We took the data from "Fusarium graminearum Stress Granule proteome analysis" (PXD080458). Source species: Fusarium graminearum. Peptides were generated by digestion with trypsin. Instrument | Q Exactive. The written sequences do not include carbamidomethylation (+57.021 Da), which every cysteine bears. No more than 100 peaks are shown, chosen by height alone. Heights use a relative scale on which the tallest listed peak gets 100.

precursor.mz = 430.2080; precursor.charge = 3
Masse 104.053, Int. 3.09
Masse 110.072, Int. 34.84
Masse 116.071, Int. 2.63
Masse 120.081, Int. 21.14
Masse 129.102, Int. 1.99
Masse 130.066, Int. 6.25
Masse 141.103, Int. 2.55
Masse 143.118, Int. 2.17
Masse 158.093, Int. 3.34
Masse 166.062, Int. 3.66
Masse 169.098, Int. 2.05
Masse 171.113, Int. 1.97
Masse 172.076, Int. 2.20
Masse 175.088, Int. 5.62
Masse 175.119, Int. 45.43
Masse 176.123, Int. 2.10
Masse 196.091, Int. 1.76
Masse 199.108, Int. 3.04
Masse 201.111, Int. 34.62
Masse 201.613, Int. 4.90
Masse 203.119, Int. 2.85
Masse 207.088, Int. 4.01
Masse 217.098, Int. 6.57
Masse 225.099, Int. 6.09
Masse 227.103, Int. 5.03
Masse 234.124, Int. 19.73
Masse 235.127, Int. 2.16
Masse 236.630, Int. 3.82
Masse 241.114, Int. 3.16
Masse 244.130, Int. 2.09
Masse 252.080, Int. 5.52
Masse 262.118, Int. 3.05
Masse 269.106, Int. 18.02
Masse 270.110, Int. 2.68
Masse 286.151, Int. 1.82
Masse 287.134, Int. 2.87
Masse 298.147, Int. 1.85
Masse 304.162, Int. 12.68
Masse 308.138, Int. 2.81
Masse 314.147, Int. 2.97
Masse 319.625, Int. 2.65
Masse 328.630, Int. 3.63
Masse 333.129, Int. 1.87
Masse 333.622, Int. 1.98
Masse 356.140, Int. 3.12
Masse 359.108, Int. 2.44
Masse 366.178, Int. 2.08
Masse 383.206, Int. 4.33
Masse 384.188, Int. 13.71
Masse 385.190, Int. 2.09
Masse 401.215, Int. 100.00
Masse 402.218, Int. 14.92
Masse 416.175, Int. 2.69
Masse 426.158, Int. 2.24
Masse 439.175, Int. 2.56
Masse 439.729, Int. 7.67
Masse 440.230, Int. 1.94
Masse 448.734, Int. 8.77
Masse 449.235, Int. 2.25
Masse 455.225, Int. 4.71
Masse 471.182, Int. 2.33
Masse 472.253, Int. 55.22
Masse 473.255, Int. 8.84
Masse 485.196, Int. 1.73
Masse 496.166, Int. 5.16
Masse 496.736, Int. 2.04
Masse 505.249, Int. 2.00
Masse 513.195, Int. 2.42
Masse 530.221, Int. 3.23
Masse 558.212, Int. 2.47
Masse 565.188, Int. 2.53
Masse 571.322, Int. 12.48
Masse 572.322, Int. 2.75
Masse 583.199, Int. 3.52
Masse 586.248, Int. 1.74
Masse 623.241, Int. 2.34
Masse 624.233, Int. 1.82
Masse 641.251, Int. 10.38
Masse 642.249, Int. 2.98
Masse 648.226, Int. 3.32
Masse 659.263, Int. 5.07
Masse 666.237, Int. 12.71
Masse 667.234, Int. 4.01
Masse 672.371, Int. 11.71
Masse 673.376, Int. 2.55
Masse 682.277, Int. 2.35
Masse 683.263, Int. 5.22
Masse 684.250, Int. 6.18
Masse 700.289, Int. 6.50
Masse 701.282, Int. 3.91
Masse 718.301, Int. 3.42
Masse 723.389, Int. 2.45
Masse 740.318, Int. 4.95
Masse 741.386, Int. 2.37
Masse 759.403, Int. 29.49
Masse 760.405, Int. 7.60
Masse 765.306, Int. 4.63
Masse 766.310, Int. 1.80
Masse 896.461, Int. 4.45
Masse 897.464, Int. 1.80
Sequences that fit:
1. NFMHSTVAPER [99%]
PTMs: none | Calculated mass: 1287.6030 Da | Mass error: -0.6 ppm | Matched intensity: 78% | From protein: Dehydrogenase FUB6 (FUG_LOCUS211466, A0A2H3GU77) | Position in protein: 59-69 | Protein's organism: Gibberella zeae | Order taken from the database: N1-F2
Peak annotations:
Imm-M	104.053
Imm-H	110.072
Imm-F	120.081
AP-CO internal	141.103
VA-CO internal	143.118
y1-NH3	158.093
AP internal	169.098
VA internal	171.113
y1	175.119
y1 iso1	176.123
PE-CO internal	199.108
y3^2	201.111
y3^2 iso1	201.613
HS-H2O internal	207.088
HS internal	225.099
PE internal	227.103
a2	234.124
a2 iso1	235.127
y4^2	236.630
MH-CO internal	241.114
b2	262.118
MH internal	269.106
MH internal iso1	270.110
y2-H2O	286.151
y2-NH3	287.134
y2	304.162
MHS internal	356.140
y3-H2O	383.206
y3-NH3	384.188
y3-NH3 iso1	385.190
y3	401.215
y3 iso1	402.218
FMH internal	416.175
y8-H2O^2	439.729
y8-H2O^2 iso1	440.230
y8^2	448.734
y8^2 iso1	449.235
y4-NH3	455.225
y4	472.253
y4 iso1	473.255
y9-H2O^2	505.249
b4-NH3	513.195
b4	530.221
y5	571.322
y5 iso1	572.322
y6	672.371
y6 iso1	673.376
b6-H2O	700.289
b6	718.301
y7-H2O	741.386
y7	759.403
y7 iso1	760.405
y8	896.461
y8 iso1	897.464